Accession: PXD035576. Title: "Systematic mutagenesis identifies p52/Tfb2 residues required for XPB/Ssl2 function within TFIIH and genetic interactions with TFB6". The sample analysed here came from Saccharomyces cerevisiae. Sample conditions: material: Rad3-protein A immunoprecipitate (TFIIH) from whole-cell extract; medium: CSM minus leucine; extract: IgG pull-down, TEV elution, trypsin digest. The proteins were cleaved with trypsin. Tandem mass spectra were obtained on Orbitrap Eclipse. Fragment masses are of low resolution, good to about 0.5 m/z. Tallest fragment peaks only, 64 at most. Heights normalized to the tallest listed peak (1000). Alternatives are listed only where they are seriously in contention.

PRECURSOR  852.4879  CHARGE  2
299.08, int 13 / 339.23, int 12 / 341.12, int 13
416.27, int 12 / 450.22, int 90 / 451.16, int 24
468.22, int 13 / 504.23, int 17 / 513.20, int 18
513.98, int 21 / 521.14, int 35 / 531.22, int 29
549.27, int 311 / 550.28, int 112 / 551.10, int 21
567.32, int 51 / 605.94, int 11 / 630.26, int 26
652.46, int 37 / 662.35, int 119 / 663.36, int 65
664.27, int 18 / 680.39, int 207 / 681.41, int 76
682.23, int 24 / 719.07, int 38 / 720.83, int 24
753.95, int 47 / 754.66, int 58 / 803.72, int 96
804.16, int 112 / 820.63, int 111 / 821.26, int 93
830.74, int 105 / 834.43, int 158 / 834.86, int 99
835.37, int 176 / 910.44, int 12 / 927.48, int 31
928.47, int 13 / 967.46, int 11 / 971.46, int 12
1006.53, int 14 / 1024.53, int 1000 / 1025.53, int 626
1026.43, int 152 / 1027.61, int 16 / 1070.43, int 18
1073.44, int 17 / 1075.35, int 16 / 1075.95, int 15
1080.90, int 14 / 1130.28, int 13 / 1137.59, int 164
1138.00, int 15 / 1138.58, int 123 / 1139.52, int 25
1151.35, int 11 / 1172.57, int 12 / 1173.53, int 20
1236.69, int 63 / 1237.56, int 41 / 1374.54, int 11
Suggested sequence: EPLQVLPPTVVDQIR
Assignment confidence: 0.99
Modified residues: none; Precursor error: -0.3 ppm; Share of listed intensity explained: 59%; Backbone bonds with an ion: 7 of 14; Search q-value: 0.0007; Observed mass: 1702.961 Da; Stretches of unproven order: E1-Q4, P8-V10, Q13-R15
Annotation:
299.08, int 13 ? / 339.23, int 12 ? / 341.12, int 13 ?
416.27, int 12 y3 / 450.22, int 90 b4-H2O / 451.16, int 24 ?
468.22, int 13 ? / 504.23, int 17 ? / 513.20, int 18 ?
513.98, int 21 ? / 521.14, int 35 ? / 531.22, int 29 y4
549.27, int 311 b5-H2O / 550.28, int 112 ? / 551.10, int 21 ?
567.32, int 51 b5 / 605.94, int 11 ? / 630.26, int 26 y5
652.46, int 37 a6 / 662.35, int 119 b6-H2O / 663.36, int 65 ?
664.27, int 18 ? / 680.39, int 207 b6 / 681.41, int 76 b6 M+1
682.23, int 24 ? / 719.07, int 38 ? / 720.83, int 24 ?
753.95, int 47 ? / 754.66, int 58 ? / 803.72, int 96 ?
804.16, int 112 ? / 820.63, int 111 ? / 821.26, int 93 ?
830.74, int 105 ? / 834.43, int 158 ? / 834.86, int 99 ?
835.37, int 176 ? / 910.44, int 12 ? / 927.48, int 31 y8
928.47, int 13 y8 M+1 / 967.46, int 11 ? / 971.46, int 12 ?
1006.53, int 14 ? / 1024.53, int 1000 y9 / 1025.53, int 626 y9 M+1
1026.43, int 152 ? / 1027.61, int 16 ? / 1070.43, int 18 ?
1073.44, int 17 ? / 1075.35, int 16 ? / 1075.95, int 15 ?
1080.90, int 14 ? / 1130.28, int 13 ? / 1137.59, int 164 y10
1138.00, int 15 ? / 1138.58, int 123 ? / 1139.52, int 25 ?
1151.35, int 11 ? / 1172.57, int 12 ? / 1173.53, int 20 b11
1236.69, int 63 y11 / 1237.56, int 41 y11 M+1 / 1374.54, int 11 ?